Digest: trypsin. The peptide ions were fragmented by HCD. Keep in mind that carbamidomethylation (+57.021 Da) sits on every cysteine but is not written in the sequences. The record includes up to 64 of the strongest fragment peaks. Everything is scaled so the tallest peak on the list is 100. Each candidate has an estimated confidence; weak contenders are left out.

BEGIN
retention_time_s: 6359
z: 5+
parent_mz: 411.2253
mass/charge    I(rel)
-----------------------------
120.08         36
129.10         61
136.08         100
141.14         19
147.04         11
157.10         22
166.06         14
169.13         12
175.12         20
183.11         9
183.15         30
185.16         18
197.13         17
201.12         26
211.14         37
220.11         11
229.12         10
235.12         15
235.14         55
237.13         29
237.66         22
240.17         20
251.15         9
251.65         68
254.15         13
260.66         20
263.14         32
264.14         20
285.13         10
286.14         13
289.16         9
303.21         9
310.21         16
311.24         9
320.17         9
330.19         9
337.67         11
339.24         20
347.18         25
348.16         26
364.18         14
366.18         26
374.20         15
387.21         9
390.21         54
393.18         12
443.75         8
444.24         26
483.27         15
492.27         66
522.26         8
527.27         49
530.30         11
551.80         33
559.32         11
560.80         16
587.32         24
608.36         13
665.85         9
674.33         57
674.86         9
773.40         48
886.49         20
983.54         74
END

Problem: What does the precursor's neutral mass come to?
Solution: The m/z less the proton mass (1.00728), all multiplied by 5, is 2051.090 Da.

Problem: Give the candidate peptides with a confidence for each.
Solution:
1) YVATLGVEVHPLVFHTNR (99%)

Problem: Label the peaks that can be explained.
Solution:
imm. F	120.08
internal GV-CO	129.10
imm. Y	136.08
internal GV	157.10
y1	175.12
internal PL-CO	183.15
internal VE-CO	201.12
internal PL	211.14
internal VE	229.12
internal HP	235.12
a2	235.14
internal VH	237.13
b2	263.14
y4++	264.14
internal FH	285.13
internal GVE	286.14
y2	289.16
internal PLV	310.21
y5++	337.67
internal EVH	366.18
y9+++	374.20
y6++	387.21
y3	390.21
y7++	443.75
y12+++	483.27
y8++	492.27
y4	527.27
b5-H2O	530.30
y9-H2O++	551.80
y9++	560.80
b6-H2O	587.32
y11-H2O++	665.85
y5	674.33
y11++	674.86
y6	773.40
y7	886.49
y8	983.54